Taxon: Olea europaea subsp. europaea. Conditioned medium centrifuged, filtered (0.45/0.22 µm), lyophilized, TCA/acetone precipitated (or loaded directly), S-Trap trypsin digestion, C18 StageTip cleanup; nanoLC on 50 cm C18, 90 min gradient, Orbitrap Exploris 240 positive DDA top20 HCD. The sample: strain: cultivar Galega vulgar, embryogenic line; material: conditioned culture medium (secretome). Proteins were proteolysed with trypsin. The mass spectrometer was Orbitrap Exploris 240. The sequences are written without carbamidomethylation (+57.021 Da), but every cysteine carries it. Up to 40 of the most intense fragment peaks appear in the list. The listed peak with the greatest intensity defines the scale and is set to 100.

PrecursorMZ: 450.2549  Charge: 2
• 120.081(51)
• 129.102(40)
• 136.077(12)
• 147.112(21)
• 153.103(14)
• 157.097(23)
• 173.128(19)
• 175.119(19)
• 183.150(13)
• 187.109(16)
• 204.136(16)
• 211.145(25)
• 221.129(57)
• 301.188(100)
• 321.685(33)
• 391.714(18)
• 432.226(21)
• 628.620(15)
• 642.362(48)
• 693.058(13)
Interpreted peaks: 147.112 [y(1) +K]; 204.136 [y(2) +G]; 301.188 [y(3) +P]; 432.226 [y(4) +M]; 642.362 [y(6) +PL]; 321.685 [y(6)^2]; 157.097 [b(2) +VG]; 187.109 [y(2)-NH3]; 391.714 [y(8)-H2O^2]; 129.102 [a(2)]; 183.150 [internal PL-CO]; 211.145 [internal PL]
Leading candidate: VGTPLMPGK
P(correct): 99%
Competing matches: nothing close
Chemical formula: C40H70N10O11S; Calculated mass: 898.4946 Da; Explained intensity: 65%; Protein match: Glucan endo-1,3-beta-D-glucosidase (OLE9, Q94G86)